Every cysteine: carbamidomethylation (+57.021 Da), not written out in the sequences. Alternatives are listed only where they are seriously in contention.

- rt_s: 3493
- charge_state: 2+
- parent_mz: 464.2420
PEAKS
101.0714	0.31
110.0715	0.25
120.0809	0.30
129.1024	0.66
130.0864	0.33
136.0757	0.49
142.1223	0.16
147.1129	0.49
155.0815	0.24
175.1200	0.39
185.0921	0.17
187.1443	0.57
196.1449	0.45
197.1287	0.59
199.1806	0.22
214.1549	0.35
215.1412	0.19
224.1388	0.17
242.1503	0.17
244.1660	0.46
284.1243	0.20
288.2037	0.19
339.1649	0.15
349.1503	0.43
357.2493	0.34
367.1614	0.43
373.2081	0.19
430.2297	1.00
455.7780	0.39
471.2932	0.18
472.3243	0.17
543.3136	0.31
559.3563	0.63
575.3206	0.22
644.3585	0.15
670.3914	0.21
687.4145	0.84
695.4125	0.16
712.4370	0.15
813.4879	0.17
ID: [Gln->pyro-Glu]-QATTLGPEK
How sure: 99%
Calculated mass: 926.4709 Da
Precursor mass error: -1.6 ppm
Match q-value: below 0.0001
Neutral mass: 926.469 Da
Peaks accounted for: y4 (430.2297), y1-H2O (129.1024), y1 (147.1129), b4-H2O (367.1614), y1-NH3 (130.0864), y5 (543.3136), Q immonium (101.0714), a2 (155.0815), b3 (284.1243), y3 (373.2081), y6 (644.3585)

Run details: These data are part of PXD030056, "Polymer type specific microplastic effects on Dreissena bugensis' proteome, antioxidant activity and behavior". Sample: Dreissena rostriformis bugensis. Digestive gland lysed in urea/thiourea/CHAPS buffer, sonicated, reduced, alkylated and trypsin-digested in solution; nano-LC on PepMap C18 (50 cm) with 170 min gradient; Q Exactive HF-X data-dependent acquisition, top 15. Sample details: material: digestive gland. enzyme=trypsin. Analysis was carried out on Q Exactive HF-X.